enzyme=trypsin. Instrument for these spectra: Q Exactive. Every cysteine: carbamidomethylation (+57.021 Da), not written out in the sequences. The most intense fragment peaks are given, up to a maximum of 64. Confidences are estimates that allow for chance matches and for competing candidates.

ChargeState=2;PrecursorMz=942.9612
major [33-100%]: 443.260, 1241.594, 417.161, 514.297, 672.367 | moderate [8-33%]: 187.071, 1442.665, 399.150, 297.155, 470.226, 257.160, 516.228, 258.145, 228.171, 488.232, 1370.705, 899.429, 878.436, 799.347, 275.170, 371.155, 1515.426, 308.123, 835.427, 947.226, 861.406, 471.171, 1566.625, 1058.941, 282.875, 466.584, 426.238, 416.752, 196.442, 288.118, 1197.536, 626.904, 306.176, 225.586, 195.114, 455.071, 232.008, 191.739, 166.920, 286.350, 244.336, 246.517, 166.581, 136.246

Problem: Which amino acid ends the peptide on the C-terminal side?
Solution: Residue: lysine (K).

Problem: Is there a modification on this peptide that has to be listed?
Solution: None.

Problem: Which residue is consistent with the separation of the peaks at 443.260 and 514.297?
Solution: Gap of 71.037 observed, consistent with residue mass 71.037 for alanine (A).

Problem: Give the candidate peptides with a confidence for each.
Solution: ETGEVKPEDEVSAAPAQK
Probability: 0.99

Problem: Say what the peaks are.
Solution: y2 at 275.170 | y4 at 443.260 | y5 at 514.297 | y7 at 672.367 | y12 at 1241.594 | y17++ at 878.436 | b3 at 288.118 | b4 at 417.161 | b5 at 516.228 | b14 at 1442.665 | y2-H2O at 257.160 | y2-NH3 at 258.145 | y4-NH3 at 426.238 | b4-H2O at 399.150 | a5 at 488.232 | int. GE at 187.071 | int. VK at 228.171 | int. PAQ at 297.155 | int. KPED at 470.226 | int. PEDE at 471.171

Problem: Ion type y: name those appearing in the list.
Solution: y2, y4, y5, y7, y12 and y17.

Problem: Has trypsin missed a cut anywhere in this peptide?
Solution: None.

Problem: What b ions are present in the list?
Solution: b3, b4, b5 and b14.

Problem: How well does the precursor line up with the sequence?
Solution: The computed m/z is 942.9629; the error is therefore -1.8 ppm.